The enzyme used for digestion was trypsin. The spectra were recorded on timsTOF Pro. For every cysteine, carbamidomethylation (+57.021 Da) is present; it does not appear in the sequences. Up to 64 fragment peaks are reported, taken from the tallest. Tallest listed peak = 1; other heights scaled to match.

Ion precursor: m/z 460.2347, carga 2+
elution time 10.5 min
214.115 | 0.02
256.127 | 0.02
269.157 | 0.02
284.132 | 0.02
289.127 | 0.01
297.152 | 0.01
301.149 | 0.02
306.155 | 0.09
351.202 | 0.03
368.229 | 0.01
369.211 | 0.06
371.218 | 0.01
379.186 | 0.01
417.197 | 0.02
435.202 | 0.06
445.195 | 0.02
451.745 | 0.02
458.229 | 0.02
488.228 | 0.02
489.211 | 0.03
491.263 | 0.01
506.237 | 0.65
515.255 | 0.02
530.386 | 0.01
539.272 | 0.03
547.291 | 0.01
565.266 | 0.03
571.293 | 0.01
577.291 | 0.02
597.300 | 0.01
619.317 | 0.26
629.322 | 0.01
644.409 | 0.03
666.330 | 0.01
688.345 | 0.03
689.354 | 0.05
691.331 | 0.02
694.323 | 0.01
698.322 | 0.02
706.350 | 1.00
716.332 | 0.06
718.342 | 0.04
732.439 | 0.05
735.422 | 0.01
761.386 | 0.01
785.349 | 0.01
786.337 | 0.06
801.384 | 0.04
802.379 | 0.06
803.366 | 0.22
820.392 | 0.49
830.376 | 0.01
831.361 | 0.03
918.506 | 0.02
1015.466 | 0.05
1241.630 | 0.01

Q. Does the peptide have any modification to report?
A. Modifications to report: none.

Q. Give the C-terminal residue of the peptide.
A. Arginine [R].

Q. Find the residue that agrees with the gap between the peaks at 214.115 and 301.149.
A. The gap is 87.034, which matches serine (S), residue mass 87.032.

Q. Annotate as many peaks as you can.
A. 214.115 b2 | 289.127 y2-17 | 301.149 b3 | 306.155 y2 | 417.197 y3-18 | 435.202 y3 | 488.228 y4-18 | 489.211 y4-17 | 506.237 y4 | 619.317 y5 | 688.345 y6-18 | 706.350 y6 | 802.379 y7-18 | 803.366 y7-17 | 820.392 y7

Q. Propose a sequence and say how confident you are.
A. VNSIAEMR (99%)

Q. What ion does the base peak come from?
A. You are looking at y6 at m/z 706.350, which corresponds to the last 6 residues (SIAEMR), charge 1+.

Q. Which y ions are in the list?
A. y2, y3, y4, y5, y6 and y7.